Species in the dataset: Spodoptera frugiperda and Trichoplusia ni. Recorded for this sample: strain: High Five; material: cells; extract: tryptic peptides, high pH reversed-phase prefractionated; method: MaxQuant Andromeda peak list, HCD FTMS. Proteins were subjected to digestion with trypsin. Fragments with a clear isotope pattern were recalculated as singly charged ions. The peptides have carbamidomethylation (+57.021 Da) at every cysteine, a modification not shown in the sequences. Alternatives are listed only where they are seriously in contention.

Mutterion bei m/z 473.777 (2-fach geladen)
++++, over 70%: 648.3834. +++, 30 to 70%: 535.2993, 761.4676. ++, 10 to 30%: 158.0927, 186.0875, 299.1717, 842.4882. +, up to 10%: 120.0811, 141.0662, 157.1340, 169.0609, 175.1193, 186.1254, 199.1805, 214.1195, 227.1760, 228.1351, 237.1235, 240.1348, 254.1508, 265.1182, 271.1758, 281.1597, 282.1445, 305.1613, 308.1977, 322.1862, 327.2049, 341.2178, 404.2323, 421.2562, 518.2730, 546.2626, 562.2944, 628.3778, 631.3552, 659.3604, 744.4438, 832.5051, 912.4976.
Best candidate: NAIINVFR
Confidence: almost certain, 99%
PTMs: none
Share of listed intensity explained: 87%
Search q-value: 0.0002
Protein match: UDP-glucuronosyltransferase 2B31-like (LOC113498708, A0A7E5W285)
Species: Trichoplusia ni
Order not shown by the fragments: none
Ion assignments: 120.0811 imm F; 158.0927 a2+; 169.0609 b2-NH3+; 175.1193 y1+; 186.0875 b2+; 186.1254 int. NV-CO; 199.1805 int. II-CO; 214.1195 int. NV; 227.1760 int. II; 228.1351 int. IN; 271.1758 a3+; 281.1597 b3-H2O+; 282.1445 b3-NH3+; 299.1717 b3+; 305.1613 y2-NH3+; 322.1862 y2+; 327.2049 int. INV; 341.2178 int. IIN; 404.2323 y3-NH3+; 421.2562 y3+; 518.2730 y4-NH3+; 535.2993 y4+; 631.3552 y5-NH3+; 648.3834 y5+; 744.4438 y6-NH3+; 761.4676 y6+; 832.5051 y7+